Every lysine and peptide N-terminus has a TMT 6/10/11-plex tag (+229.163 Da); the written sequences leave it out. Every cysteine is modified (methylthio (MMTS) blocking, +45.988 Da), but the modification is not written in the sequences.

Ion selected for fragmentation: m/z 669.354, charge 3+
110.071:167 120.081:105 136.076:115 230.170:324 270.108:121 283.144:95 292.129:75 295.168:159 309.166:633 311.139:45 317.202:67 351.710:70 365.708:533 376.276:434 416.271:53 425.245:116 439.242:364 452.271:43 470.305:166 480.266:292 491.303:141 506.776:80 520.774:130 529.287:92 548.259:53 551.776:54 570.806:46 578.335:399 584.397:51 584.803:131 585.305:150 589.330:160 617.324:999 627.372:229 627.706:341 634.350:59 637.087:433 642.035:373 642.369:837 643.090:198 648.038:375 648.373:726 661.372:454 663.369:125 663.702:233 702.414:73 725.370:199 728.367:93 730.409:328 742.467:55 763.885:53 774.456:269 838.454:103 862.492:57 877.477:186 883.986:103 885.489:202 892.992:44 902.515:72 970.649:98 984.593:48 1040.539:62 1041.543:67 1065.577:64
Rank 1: SYHIFYQIM(+15.99)SN(+0.98)K, 99%
PTMs: oxidation on M9 and deamidation on N11
Explained intensity: 56%
Cleavages seen: 11 of 11
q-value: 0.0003
Observed mass: 2005.040 Da
What each peak is: {"617.32": "b3", "309.17": "b3(2+)", "365.71": "b4(2+)", "661.37": "y4-CH4SO", "376.28": "y1", "578.34": "y3", "439.24": "b5(2+)", "730.41": "b4", "230.17": "whole tag", "480.27": "b2", "774.46": "y5-CH4SO", "725.37": "y4", "877.48": "b5", "110.07": "imm(H)", "589.33": "a3", "585.31": "b7(2+) 13C", "491.30": "y2", "584.80": "b7(2+)", "520.77": "b6(2+)", "136.08": "imm(Y)", "120.08": "imm(F)", "838.45": "y5", "283.14": "int. FY-CO", "292.13": "int. YQ", "702.41": "a4", "902.52": "y6-CH4SO", "317.20": "b1", "1041.54": "b6 13C", "1065.58": "y7-CH4SO", "1040.54": "b6", "311.14": "int. FY", "452.27": "a2"}

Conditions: The sample under study is from Mus musculus. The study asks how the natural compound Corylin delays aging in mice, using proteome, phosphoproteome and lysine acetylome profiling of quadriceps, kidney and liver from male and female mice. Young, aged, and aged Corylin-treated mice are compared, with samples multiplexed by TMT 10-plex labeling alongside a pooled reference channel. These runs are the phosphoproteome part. Experimental condition: strain: C57BL/6J; material: quadriceps muscle; extract: TiO2 phosphopeptide enrichment (acetyl-lysine flow-through); sex: male; mixed groups: young, aged, aged + Corylin, pooled reference. The digestion used trypsin. The mass spectrometer used for acquisition was Orbitrap Fusion Lumos.